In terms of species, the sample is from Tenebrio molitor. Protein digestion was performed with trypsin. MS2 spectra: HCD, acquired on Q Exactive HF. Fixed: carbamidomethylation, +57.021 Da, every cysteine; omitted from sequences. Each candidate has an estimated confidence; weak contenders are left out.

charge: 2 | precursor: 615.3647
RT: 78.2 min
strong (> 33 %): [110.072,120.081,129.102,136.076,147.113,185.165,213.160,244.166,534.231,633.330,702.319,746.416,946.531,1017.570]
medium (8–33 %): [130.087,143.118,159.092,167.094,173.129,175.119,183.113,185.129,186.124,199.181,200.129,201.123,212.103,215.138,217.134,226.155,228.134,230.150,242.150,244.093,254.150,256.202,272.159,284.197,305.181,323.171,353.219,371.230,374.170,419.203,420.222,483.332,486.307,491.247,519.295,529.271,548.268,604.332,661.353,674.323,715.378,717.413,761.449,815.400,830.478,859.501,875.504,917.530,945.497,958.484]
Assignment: VLASIINVSTGR 99%
Modified residues: none
Calculated mass: 1228.7139 Da
Error: +0.7 ppm
Backbone bonds with an ion: 8 of 11
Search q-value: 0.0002
Measured neutral mass: 1228.715 Da
Stretches of unproven order: V1-L2, S9-G11
Identified fragments:
| m/z | ion |
|---|---|
| 175.119 | y1+ |
| 185.165 | a2+ |
| 213.160 | b2+ |
| 254.150 | internal LAS-H2O |
| 256.202 | a3+ |
| 272.159 | internal LAS |
| 284.197 | b3+ |
| 353.219 | b4-H2O+ |
| 371.230 | b4+ |
| 420.222 | y4+ |
| 519.295 | y5+ |
| 633.330 | y6+ |
| 746.416 | y7+ |
| 859.501 | y8+ |
| 946.531 | y9+ |
| 1017.570 | y10+ |